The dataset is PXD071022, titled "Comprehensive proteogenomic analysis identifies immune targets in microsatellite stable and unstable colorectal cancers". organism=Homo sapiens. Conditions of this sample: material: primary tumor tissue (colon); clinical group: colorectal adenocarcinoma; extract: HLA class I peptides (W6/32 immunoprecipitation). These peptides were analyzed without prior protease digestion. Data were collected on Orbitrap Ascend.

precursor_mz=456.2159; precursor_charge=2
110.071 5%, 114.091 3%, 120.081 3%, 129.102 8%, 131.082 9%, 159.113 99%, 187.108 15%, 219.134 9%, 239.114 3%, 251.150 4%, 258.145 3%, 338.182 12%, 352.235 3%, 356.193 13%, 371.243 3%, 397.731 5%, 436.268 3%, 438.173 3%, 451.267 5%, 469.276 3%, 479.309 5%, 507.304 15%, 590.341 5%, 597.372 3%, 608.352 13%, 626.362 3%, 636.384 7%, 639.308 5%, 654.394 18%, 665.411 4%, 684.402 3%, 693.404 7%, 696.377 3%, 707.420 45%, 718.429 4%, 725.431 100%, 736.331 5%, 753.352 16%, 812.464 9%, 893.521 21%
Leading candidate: SANGEHPSL
ID confidence: fairly high, 85%
Lower-ranked matches: nothing close
Modified residues: none; Theoretical neutral mass: 910.4145 Da; Precursor error: +3.1 ppm; Share of listed intensity explained: 11%; Bonds covered: 3 of 8; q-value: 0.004; Protein: Polypeptide N-acetylgalactosaminyltransferase 3 (GALNT3, Q14435); Taxon: Homo sapiens; Measured neutral mass: 910.417 Da
Fragment assignments:
110.071	imm(H)
114.091	y1-H2O
131.082	a2
219.134	y2
639.308	y6
736.331	y7-NH3
753.352	y7
Likely also present: SVAGKIHTV (2+), giving b2 187.108, b3 258.145, y3 356.193, y4 469.276, y5 597.372, y6 654.394, b7 693.404, y7 725.431